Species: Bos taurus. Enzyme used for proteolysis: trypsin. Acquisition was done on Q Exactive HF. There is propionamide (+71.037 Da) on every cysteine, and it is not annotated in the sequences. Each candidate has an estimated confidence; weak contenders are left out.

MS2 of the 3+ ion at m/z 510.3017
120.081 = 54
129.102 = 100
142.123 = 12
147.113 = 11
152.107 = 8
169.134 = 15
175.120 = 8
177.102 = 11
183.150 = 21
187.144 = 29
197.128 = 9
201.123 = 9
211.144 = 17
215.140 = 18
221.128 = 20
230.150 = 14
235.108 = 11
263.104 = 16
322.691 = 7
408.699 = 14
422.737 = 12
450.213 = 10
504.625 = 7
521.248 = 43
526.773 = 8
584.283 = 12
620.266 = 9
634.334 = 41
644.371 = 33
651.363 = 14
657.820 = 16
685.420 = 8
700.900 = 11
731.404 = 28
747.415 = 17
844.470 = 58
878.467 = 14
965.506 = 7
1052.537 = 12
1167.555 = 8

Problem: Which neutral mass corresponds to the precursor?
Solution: 1527.883 Da; that is (m/z − 1.00728) times 3.

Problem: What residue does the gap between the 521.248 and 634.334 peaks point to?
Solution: Spacing 113.086 -> leucine or isoleucine (L/I), residue mass 113.084.

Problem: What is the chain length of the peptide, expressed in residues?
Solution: A total of 13 residues.

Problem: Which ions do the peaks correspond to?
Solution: 175.120 is y1 +R | 450.213 is y3 +TC | 521.248 is y4 +A | 634.334 is y5 +I | 747.415 is y6 +L | 844.470 is y7 +P | 422.737 is y7^2+ | 651.363 is y11^2+ | 700.900 is y12^2+ +V | 685.420 is b6 | 211.144 is b2-17 | 504.625 is p-17^3+

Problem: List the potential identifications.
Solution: KVDLTKPLIATCR, firm
Probably co-isolated: LTFDSSFSPNTGKK, 3+, precursor 510.26. Ions: 147.113 is y1 | 215.140 is b2 | 644.371 is y6 | 731.404 is y7 | 878.467 is y8 | 965.506 is y9 | 1052.537 is y10 | 1167.555 is y11